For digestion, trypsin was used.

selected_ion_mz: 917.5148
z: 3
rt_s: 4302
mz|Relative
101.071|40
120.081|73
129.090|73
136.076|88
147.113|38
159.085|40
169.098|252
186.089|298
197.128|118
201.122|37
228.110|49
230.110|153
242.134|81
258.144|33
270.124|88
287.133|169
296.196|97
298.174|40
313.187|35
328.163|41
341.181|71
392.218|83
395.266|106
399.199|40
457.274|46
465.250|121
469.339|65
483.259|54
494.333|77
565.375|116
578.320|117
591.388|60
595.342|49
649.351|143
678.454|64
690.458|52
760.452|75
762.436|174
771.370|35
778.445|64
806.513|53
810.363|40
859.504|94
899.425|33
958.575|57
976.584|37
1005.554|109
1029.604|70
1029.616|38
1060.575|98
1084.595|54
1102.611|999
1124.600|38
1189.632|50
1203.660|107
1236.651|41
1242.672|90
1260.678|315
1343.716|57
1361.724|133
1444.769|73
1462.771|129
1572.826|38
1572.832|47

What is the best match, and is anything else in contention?
- GQTPVPVVVVALQTTGTPSGVIASVSGTK (99%)

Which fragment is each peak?
- 101.071: imm. Q
- 147.113: y1
- 186.089: b2
- 197.128: int(PV)
- 258.144: int(ASV)
- 287.133: b3
- 296.196: int(VPV)
- 298.174: int(TPV)
- 313.187: int(ALQ)
- 341.181: int(PSGV)
- 392.218: y4
- 395.266: int(VPVV)
- 465.250: b5-H2O
- 483.259: b5
- 494.333: int(PVVVV)
- 565.375: int(PVVVVA)
- 578.320: y6
- 591.388: int(PVPVVV)
- 649.351: y7
- 762.436: y8
- 778.445: b8
- 859.504: b9-H2O
- 958.575: b10-H2O
- 976.584: b10
- 1005.554: y11
- 1029.604: b11-H2O
- 1084.595: y12-H2O
- 1102.611: y12
- 1203.660: y13
- 1242.672: y14-H2O
- 1260.678: y14
- 1343.716: y15-H2O
- 1361.724: y15
- 1444.769: y16-H2O
- 1462.771: y16
- 1572.826: y17-H2O

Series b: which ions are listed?
b2, b3, b5, b8 and b10.

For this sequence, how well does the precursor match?
Taking 917.5148 as the calculated m/z, the error equals 0.0 ppm.